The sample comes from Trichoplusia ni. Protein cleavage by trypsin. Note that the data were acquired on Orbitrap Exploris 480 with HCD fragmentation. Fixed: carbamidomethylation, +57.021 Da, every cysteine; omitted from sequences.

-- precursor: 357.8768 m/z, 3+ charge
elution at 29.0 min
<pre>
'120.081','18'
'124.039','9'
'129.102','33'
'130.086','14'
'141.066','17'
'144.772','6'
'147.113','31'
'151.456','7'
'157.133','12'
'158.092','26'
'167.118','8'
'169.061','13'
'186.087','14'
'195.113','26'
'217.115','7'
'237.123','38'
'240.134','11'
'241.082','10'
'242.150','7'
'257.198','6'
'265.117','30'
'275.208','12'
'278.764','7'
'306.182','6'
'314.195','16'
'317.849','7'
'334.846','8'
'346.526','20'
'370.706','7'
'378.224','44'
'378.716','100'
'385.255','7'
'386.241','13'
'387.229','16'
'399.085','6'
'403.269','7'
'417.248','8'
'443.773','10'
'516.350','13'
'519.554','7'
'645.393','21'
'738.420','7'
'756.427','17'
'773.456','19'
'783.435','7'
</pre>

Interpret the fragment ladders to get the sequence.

The precursor at m/z 357.8768 with charge 3+ has a neutral mass of 1070.609 Da.

y-ion ladder, read starting at the C-terminus, from H2O plus a proton (19.018):
y1 147.113: +128.095 = K
y2 275.208: +128.095 = K
y3 403.269: +128.061 = Q
y4 516.350: +113.081 = L/I
y5 645.393: +129.043 = E
y6 773.456: +128.063 = Q
Step from the last y ion to MH+: 298.16 = a gap that this step does not resolve

These steps get as far as <gap 298.16>QELQKK, leaving the gaps open. L stands for leucine or isoleucine, which have the same mass.

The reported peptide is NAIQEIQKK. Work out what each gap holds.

Gap 298.16 -> NAI (298.164)
Calculated mass 1070.608 Da; observed 1070.609 Da.

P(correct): 99%
Assigned peaks: 129.102 (y1-H2O) | 130.086 (y1-NH3) | 147.113 (y1) | 158.092 (a2) | 169.061 (b2-NH3) | 186.087 (b2) | 242.150 (IQ internal) | 257.198 (y2-H2O) | 275.208 (y2) | 314.195 (y5-H2O++) | 378.224 (y6-H2O++) | 378.716 (y6-NH3++) | 385.255 (y3-H2O) | 386.241 (y3-NH3) | 387.229 (y6++) | 403.269 (y3) | 443.773 (y7++) | 516.350 (y4) | 645.393 (y5) | 756.427 (y6-NH3) | 773.456 (y6)